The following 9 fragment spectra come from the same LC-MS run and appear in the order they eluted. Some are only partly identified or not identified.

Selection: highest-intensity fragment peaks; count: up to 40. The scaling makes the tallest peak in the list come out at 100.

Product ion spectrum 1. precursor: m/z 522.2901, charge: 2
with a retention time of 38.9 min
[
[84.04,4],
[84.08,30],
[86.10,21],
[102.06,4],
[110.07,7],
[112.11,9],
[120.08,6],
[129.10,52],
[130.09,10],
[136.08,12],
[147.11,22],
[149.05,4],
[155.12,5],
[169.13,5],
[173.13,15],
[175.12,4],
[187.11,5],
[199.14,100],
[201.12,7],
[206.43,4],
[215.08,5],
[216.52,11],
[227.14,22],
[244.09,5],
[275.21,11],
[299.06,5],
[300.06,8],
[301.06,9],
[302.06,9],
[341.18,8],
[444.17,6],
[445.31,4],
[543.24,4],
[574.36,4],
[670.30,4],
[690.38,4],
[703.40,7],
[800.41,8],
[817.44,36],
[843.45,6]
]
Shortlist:
1. [Delta:H(2)C(2)]-SLNEEAVKK - fair
Annotation: 84.04 = imm E-H2O | 84.08 = imm K-NH3 | 86.10 = imm L/I | 102.06 = imm E | 129.10 = y1-H2O | 130.09 = y1-NH3 | 147.11 = y1 | 199.14 = a2 | 227.14 = b2 | 244.09 = internal-NE | 275.21 = y2 | 341.18 = b3 | 444.17 = internal-NEEA | 445.31 = y4 | 574.36 = y5 | 670.30 = b6 | 703.40 = y6 | 800.41 = y7-NH3 | 817.44 = y7

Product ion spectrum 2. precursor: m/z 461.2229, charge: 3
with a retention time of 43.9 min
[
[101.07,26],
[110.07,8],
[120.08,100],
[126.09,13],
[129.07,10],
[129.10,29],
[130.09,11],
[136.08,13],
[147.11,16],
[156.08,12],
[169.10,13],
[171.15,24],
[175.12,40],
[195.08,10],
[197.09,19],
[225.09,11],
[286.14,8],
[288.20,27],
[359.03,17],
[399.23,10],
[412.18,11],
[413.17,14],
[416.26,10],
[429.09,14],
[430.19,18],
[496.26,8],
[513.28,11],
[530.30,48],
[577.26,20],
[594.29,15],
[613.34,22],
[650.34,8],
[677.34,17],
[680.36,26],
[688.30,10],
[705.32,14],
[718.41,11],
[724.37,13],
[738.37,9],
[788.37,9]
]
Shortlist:
1. [Acetyl]-KDSGFQM[Oxidation]NQLR - fair
Annotation: 101.07 = imm Q | 120.08 = imm F | 175.12 = y1 | 286.14 = b2 | 288.20 = y2 | 399.23 = y3-NH3 | 412.18 = b4-H2O | 413.17 = b4-NH3 | 416.26 = y3 | 430.19 = b4 | 513.28 = y4-NH3 | 530.30 = y4 | 577.26 = b5 | 613.34 = y5-CH4SO | 677.34 = y5 | 688.30 = b6-NH3 | 705.32 = b6 | 788.37 = y6-NH3

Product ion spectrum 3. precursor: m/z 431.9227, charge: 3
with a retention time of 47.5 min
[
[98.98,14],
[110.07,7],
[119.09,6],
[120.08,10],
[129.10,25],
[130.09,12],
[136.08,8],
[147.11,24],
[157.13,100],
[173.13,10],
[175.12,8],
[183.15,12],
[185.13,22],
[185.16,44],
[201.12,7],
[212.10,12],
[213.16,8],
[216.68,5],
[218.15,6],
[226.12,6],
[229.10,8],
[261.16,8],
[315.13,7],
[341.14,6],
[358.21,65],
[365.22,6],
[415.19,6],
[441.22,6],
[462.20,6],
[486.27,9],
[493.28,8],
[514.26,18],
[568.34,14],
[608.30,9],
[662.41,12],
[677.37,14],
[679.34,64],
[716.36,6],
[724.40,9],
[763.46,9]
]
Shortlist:
1. LVDGK[Carbamidomethyl]GVPIPNK - speculative
2. LVD[Carbamidomethyl]GKGVPIPNK - speculative
Same sequence; the site is what is uncertain.
Annotation for the first candidate: 129.10 = y1-H2O | 130.09 = y1-NH3 | 147.11 = y1 | 185.16 = a2 | 213.16 = b2 | 261.16 = y2 | 358.21 = y3 | 415.19 = internal-DGK[Carbamidomethyl]G | 568.34 = y5

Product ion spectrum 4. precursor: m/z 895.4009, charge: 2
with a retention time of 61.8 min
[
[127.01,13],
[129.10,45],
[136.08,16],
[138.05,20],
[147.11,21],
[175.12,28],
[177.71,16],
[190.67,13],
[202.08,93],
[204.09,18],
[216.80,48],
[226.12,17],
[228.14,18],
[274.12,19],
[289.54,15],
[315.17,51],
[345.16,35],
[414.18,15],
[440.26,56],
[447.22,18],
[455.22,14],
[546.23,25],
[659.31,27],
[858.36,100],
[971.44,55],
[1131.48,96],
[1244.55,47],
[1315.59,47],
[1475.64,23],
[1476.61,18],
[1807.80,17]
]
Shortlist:
1. SNLC[Carbamidomethyl]ALC[Carbamidomethyl]IGD[Dehydrated]EQGENK - fair
2. SNLC[Carbamidomethyl]ALC[Carbamidomethyl]IGDE[Dehydrated]QGENK - speculative
Same sequence; the site is what is uncertain.
Taxon: Homo sapiens
Annotation for the first candidate: 129.10 = y1-H2O | 147.11 = y1 | 202.08 = b2 | 228.14 = internal-NL | 274.12 = internal-LC[Carbamidomethyl] | 315.17 = b3 | 345.16 = internal-LC[Carbamidomethyl]A | 447.22 = y4 | 546.23 = b5 | 659.31 = b6 | 858.36 = y8 | 971.44 = y9 | 1131.48 = y10 | 1244.55 = y11 | 1315.59 = y12 | 1475.64 = y13

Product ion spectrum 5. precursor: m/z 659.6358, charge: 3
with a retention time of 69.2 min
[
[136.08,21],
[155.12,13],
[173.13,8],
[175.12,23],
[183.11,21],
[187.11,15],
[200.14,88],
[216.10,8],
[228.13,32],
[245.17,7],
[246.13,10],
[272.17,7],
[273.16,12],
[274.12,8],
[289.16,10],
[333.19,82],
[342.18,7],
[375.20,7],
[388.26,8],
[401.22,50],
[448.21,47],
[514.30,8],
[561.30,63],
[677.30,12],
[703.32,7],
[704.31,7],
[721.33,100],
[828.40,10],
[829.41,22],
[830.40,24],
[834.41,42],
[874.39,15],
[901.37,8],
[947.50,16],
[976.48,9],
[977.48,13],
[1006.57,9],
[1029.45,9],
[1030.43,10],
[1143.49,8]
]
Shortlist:
1. NLNEKDYELLC[Carbamidomethyl]LDGTR with an aluminium ion in place of three protons (+23.958 Da) (unlocalised) - good
Taxon: Homo sapiens
Annotation: 136.08 = imm Y | 175.12 = y1 | 200.14 = a2 | 216.10 = y4-NH3^2 | 228.13 = b2 | 246.13 = internal-LC[Carbamidomethyl]-CO | 274.12 = internal-LC[Carbamidomethyl] | 333.19 = y3 | 342.18 = b3 | 448.21 = y4 | 561.30 = y5 | 703.32 = y6-H2O | 704.31 = y6-NH3 | 721.33 = y6 | 834.41 = y7 | 901.37 = b7 | 947.50 = y8 | 1143.49 = b9

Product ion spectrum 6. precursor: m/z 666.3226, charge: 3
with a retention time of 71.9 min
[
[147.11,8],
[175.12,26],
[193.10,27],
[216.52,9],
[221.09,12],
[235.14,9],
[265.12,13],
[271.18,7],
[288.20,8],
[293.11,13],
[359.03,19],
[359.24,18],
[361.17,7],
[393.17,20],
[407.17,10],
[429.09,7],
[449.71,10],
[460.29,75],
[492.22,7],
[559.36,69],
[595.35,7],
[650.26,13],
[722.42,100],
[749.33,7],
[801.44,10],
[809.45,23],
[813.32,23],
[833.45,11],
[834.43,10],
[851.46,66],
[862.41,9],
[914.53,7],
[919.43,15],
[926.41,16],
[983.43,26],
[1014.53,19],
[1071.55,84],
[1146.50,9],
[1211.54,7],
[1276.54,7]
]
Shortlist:
1. M[Oxidation]DAK[Carbamidomethyl]MYLGYEYVTAIR - speculative
2. MDAK[Carbamidomethyl]M[Oxidation]YLGYEYVTAIR - speculative
3. M[Oxidation]D[Carbamidomethyl]AKMYLGYEYVTAIR - speculative
4. [Carbamidomethyl]-M[Oxidation]DAKMYLGYEYVTAIR - speculative
Same sequence; the site is what is uncertain.
Annotation for the first candidate: 175.12 = y1 | 193.10 = internal-GY-CO | 221.09 = internal-GY | 265.12 = internal-YE-CO | 271.18 = y2-NH3 | 288.20 = y2 | 293.11 = internal-YE | 359.24 = y3 | 407.17 = b6^2 | 460.29 = y4 | 492.22 = b8^2 | 559.36 = y5 | 650.26 = b5 | 722.42 = y6 | 749.33 = b6-CH4SO | 813.32 = b6 | 833.45 = y7-H2O | 834.43 = y7-NH3 | 851.46 = y7 | 862.41 = b7-CH4SO | 919.43 = b8-CH4SO | 926.41 = b7 | 983.43 = b8 | 1014.53 = y8 | 1071.55 = y9 | 1146.50 = b9 | 1211.54 = b10-CH4SO

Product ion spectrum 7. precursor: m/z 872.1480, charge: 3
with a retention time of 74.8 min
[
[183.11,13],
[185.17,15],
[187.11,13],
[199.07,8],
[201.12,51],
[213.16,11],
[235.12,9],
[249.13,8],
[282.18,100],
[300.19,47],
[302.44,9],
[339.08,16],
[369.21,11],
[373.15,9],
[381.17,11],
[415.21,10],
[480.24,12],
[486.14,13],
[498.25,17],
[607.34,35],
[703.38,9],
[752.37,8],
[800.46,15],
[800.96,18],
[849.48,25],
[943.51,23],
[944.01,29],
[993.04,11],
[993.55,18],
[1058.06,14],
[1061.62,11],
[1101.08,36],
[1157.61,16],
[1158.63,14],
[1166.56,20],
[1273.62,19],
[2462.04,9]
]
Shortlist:
1. SIVTDLVSQMDPHGRRTIFVLTK via the M+1 peak - tentative
Annotation: 183.11 = b2-H2O | 201.12 = b2 | 282.18 = b3-H2O | 300.19 = b3 | 498.25 = b5-H2O | 943.51 = b9 | 993.04 = y17^2 | 1157.61 = y20^2

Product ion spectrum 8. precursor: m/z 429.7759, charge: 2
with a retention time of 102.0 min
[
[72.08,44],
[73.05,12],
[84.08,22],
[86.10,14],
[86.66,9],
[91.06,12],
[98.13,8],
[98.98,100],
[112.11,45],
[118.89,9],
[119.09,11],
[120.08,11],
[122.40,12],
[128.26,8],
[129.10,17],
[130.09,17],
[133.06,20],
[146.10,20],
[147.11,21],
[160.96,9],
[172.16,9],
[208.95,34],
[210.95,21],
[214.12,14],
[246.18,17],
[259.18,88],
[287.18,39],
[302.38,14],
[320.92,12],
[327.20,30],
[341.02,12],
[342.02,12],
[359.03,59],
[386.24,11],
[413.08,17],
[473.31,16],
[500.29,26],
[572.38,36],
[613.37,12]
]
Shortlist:
1. [Delta:H(2)C(2)]-FLVNLVK - good
Modified residues: an acetaldehyde adduct on the N-terminus; Taxon: Homo sapiens
Annotation: 72.08 = imm V | 84.08 = imm K-NH3 | 86.10 = imm L/I | 120.08 = imm F | 129.10 = y1-H2O | 130.09 = y1-NH3 | 146.10 = a1 | 147.11 = y1 | 214.12 = internal-VN | 246.18 = y2 | 259.18 = a2 | 287.18 = b2 | 327.20 = internal-LVN | 386.24 = b3 | 473.31 = y4 | 500.29 = b4 | 572.38 = y5 | 613.37 = b5

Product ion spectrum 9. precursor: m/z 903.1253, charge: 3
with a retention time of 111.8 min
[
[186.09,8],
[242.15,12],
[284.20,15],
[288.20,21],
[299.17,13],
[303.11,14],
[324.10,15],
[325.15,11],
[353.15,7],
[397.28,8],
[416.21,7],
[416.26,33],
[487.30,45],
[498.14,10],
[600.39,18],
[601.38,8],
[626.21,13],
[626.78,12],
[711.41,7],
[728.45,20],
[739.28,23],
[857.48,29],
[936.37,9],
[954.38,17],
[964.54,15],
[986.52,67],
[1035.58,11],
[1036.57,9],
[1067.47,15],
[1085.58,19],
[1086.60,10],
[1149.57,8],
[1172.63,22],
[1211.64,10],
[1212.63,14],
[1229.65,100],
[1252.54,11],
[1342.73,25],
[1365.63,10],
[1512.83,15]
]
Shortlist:
1. [Carbamyl]-YC[Carbamidomethyl]MQLSQIQGLIGSVEEQLAQLR - tentative
Annotation: 186.09 = internal-QG | 242.15 = internal-QL | 284.20 = internal-GLI | 288.20 = y2 | 299.17 = internal-IQG | 416.26 = y3 | 487.30 = y4 | 498.14 = b3 | 600.39 = y5 | 626.21 = b4 | 711.41 = y6-NH3 | 728.45 = y6 | 739.28 = b5 | 857.48 = y7 | 936.37 = b7-H2O | 954.38 = b7 | 986.52 = y8 | 1067.47 = b8 | 1085.58 = y9 | 1172.63 = y10 | 1211.64 = y11-H2O | 1212.63 = y11-NH3 | 1229.65 = y11 | 1252.54 = b10 | 1342.73 = y12 | 1365.63 = b11 | 1512.83 = y14

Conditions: Derived from Homo sapiens. Sample conditions: material: wound fluid; clinical group: fingertip amputation wound; treatment: silicone finger cap. Proteolysis: trypsin. Data were collected on Q Exactive HF.